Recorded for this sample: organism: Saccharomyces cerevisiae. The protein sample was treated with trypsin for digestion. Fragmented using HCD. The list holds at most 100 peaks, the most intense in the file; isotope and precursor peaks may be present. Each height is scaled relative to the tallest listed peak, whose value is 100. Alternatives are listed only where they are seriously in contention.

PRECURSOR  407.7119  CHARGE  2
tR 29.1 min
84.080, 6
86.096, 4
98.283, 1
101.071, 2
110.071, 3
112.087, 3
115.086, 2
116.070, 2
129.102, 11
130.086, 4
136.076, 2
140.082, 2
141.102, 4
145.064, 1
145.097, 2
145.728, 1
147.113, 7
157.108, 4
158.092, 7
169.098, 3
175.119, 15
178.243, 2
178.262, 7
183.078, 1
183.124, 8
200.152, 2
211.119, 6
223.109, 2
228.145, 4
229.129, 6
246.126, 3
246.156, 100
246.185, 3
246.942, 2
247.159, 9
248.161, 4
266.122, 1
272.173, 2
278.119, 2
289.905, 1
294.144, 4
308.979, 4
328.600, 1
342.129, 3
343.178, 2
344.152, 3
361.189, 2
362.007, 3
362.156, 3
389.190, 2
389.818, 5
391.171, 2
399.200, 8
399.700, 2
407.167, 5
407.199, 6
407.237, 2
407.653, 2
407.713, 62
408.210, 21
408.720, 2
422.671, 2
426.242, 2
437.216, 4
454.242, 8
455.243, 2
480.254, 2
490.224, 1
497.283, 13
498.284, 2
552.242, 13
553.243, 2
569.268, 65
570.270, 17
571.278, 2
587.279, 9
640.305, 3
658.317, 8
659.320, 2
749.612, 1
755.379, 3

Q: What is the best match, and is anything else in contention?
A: RAPEDAR 99%

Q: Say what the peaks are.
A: R-NH3 immonium 112.087, int(AP-CO) 141.102, y1-H2O 157.108, y1-NH3 158.092, int(AP) 169.098, y1 175.119, a2 200.152, b2-NH3 211.119, b2 228.145, y2-NH3 229.129, y2 246.156, y2+i 247.159, y2+2i 248.161, y5²⁺ 294.144, int(PED) 342.129, precursor-NH3²⁺ 399.200, precursor-NH3²⁺+i 399.700, precursor²⁺ 407.713, b4-NH3 437.216, b4 454.242, b4+i 455.243, y4 490.224, b5-NH3 552.242, b5-NH3+i 553.243, b5 569.268, b5+i 570.270, b5+2i 571.278, y5 587.279, b6 640.305, y6 658.317, y6+i 659.320

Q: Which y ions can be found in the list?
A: y1, y2, y4, y5 and y6.